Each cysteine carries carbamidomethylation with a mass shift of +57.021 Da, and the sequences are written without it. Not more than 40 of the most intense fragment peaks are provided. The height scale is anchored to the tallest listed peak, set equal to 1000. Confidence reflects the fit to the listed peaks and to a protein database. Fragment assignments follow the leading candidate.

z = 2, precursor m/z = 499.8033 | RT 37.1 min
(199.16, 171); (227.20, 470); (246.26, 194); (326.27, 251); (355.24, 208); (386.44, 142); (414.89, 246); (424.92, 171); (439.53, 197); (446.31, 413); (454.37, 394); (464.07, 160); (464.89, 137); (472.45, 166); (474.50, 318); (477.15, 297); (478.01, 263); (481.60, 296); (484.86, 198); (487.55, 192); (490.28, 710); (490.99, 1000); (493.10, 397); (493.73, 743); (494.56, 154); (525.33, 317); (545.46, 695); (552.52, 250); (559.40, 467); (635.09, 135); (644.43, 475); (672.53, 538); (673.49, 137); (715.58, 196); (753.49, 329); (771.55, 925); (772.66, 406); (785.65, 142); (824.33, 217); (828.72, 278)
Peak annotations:
| m/z | ion |
|---|---|
| 246.26 | y2 +AR |
| 474.50 | y4 +DL |
| 545.46 | y5 +A |
| 644.43 | y6 +V |
| 715.58 | y7 +A |
| 828.72 | y8 +L |
| 414.89 | y8^2 |
| 355.24 | b4 |
| 454.37 | b5 +V |
| 525.33 | b6 +A |
| 753.49 | b8 +DL |
| 490.99 | parent-H2O^2 |
Sequences that fit:
1. AVLAVADLAR [99%]
Modified residues: none | Calculated mass: 997.5920 Da | Mass error: +0.0 ppm | Share of listed intensity explained: 35% | Backbone bonds with an ion: 6 of 9 | Measured neutral mass: 997.592 Da

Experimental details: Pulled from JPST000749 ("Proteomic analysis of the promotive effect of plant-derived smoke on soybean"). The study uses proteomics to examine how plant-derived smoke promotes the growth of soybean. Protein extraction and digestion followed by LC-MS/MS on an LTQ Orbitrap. Experimental condition: organism: Glycine max (soybean). Digestion enzyme: trypsin. These spectra were measured on LTQ Orbitrap. The fragment scans are low resolution (about ±0.5 m/z).